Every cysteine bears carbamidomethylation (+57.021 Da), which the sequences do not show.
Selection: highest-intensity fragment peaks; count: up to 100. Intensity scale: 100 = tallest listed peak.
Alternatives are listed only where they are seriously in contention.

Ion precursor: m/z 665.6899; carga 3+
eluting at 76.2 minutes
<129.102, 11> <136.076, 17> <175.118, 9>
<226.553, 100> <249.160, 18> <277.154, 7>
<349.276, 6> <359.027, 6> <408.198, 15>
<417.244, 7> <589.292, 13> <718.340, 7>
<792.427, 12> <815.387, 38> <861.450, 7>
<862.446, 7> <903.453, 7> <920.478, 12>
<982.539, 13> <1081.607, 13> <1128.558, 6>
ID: IYAVLGHLDVVPEGDIER
Match confidence: tentative
Close rivals: LYAVLGHLDVVPEGDIER - tentative
Leucine and isoleucine cannot be told apart here.
Neutral mass: 1994.048 Da
Marked peaks for the leading candidate:
* 175.12 = y1
* 417.24 = y3
* 589.29 = y5
* 718.34 = y6
* 815.39 = y7
* 408.20 = y7^2
* 1128.56 = y10
* 277.15 = b2
* 982.54 = b9
* 1081.61 = b10
* 249.16 = a2
* 136.08 = immonium Y

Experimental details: The sample: organism: Fervidobacterium sp; strain: DSM 21710; genome: CP126500. The peptides result from digestion with trypsin. The peptides were measured on Orbitrap Exploris 480.